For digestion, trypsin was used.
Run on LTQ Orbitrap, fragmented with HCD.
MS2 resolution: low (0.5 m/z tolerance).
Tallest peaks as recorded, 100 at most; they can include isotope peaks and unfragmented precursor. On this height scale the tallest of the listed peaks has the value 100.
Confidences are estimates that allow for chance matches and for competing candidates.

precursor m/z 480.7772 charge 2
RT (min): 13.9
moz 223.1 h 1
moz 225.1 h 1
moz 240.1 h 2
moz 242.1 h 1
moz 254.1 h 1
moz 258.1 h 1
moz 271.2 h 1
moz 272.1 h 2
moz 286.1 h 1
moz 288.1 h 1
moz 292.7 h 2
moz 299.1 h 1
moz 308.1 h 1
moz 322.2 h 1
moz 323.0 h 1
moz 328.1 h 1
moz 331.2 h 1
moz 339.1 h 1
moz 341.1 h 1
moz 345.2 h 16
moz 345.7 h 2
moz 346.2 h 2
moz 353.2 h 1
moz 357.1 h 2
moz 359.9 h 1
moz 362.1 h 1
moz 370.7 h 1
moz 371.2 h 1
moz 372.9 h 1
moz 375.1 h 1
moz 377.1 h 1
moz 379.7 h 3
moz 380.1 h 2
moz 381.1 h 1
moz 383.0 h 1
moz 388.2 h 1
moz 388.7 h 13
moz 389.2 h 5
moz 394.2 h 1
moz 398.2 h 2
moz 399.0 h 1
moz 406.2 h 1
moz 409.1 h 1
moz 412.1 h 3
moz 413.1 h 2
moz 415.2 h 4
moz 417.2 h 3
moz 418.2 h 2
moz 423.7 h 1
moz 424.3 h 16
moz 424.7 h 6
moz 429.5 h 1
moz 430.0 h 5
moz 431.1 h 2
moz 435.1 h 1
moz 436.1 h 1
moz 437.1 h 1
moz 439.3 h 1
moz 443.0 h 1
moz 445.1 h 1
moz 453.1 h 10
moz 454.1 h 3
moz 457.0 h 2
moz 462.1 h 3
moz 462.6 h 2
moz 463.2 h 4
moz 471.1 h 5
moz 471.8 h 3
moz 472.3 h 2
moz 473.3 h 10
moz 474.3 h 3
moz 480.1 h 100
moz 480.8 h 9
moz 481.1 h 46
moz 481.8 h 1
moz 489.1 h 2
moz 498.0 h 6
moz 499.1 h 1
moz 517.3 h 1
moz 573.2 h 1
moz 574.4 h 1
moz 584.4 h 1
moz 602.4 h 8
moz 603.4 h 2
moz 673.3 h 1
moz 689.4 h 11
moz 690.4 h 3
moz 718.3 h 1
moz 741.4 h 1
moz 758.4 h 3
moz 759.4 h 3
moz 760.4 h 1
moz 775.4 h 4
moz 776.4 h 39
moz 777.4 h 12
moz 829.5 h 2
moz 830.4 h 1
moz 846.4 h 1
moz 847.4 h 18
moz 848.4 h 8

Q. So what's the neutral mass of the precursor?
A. 959.540 Da; that is (m/z − 1.00728) times 2.

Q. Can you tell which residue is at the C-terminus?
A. R, arginine.

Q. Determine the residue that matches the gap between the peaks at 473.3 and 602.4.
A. Subtraction gives 129.1, which matches the residue mass of glutamate (E) (129.0).

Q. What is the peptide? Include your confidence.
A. LASSEKGIR (99%)

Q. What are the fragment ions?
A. 776.4 y7, 847.4 y8, 424.3 y8(2+), 345.2 y3, 388.7 y7(2+), 777.4 y7 isotope, 689.4 y6, 473.3 y4, 602.4 y5, 848.4 y8 isotope, 415.2 y8-H2O(2+), 759.4 y7-NH3, 690.4 y6 isotope, 474.3 y4 isotope, 603.4 y5 isotope, 272.1 b3, 584.4 y5-H2O, 254.1 b3-H2O, 271.2 y2-NH3, 288.1 y2, 760.4 y7-NH3 isotope, 673.3 b7